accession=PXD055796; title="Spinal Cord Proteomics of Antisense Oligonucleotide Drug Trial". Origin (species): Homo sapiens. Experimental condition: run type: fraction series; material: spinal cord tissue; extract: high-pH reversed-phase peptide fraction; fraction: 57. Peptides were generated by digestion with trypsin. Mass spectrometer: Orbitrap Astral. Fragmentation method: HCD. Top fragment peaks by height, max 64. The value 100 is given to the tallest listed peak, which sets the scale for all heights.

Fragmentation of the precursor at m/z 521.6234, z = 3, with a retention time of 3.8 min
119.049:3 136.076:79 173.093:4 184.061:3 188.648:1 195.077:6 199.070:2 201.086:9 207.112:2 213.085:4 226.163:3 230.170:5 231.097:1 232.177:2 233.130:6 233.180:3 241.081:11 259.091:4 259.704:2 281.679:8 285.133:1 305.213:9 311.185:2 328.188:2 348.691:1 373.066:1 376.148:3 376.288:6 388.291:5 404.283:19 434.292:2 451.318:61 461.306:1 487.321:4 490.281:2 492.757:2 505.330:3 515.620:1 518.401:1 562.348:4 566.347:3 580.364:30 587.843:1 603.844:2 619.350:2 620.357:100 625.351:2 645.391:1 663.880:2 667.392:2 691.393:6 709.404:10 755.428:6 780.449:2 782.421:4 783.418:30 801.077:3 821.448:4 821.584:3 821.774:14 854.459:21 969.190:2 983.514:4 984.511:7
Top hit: (+304.21)-VTDYAEEK(+304.21)
Confidence: 0.99
Modified residues: a TMTpro tag on the N-terminus and a TMTpro tag on K8
Molecular formula: C57[13C]14H113N11[15N]4O23
Matched intensity: 79%
Bonds covered: 7 of 7
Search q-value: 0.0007
Taxon: Homo sapiens
Marked peaks: 136.076 = immonium Y; 173.093 = internal-AE-CO; 201.086 = internal-AE; 226.163 = y1^2; 231.097 = internal-EE-CO; 241.081 = internal-EE-H2O; 259.091 = internal-EE; 281.679 = y2-H2O^2; 305.213 = whole tag; 376.288 = a1; 404.283 = b1; 434.292 = y1-NH3; 451.318 = y1; 487.321 = b2-H2O; 505.330 = b2; 515.620 = p-H2O^3; 562.348 = y2-H2O; 580.364 = y2; 620.357 = b3; 691.393 = y3-H2O; 709.404 = y3; 755.428 = a4; 780.449 = y4; 783.418 = b4; 854.459 = b5; 983.514 = b6